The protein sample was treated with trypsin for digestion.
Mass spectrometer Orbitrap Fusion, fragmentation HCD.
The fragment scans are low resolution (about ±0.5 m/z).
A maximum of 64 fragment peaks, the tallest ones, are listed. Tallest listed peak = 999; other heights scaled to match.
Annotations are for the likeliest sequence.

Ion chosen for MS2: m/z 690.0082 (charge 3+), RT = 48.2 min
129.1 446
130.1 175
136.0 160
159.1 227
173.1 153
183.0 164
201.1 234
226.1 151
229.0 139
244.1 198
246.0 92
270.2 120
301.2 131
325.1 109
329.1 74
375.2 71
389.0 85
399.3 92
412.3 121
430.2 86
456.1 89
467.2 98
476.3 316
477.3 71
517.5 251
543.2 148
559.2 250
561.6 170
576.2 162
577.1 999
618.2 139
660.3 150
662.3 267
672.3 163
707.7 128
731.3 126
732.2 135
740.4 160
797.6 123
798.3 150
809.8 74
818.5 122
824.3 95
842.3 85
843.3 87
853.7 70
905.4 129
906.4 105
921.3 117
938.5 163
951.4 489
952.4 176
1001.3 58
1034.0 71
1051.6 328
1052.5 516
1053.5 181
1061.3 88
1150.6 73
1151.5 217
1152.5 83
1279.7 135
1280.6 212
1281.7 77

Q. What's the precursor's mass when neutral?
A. That works out to 2067.003 Da: (m/z − 1.00728) × 3.

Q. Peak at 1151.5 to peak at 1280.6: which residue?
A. That is a gap of 129.1, so it matches glutamate (E) (residue mass 129.0).

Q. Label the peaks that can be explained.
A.
159.1,imm W
173.1,a(2)+
183.0,b(2)-H2O+
201.1,b(2)+
270.2,y(2)-H2O+ or b(3)-H2O+
375.2,y(3)+
399.3,y(7)++
456.1,b(4)-H2O+
467.2,y(9)-H2O++
476.3,y(9)++
559.2,y(5)+ or b(10)++
576.2,y(11)++
660.3,y(6)+
731.3,y(14)-H2O++
740.4,y(14)++
798.3,y(15)++
938.5,b(18)-H2O++
951.4,y(9)+
952.4,y(9)+ isotope
1052.5,y(10)+
1053.5,y(10)+ isotope
1151.5,y(11)+
1152.5,y(11)+ isotope
1280.6,y(12)+
1281.7,y(12)+ isotope

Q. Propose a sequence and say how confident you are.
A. LSSWDQAEVTPGHTPSSLR, 99%

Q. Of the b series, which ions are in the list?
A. b2.

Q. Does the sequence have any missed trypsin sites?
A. None present.

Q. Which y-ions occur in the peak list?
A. y3, y6, y7, y9, y10, y11, y12, y14 and y15.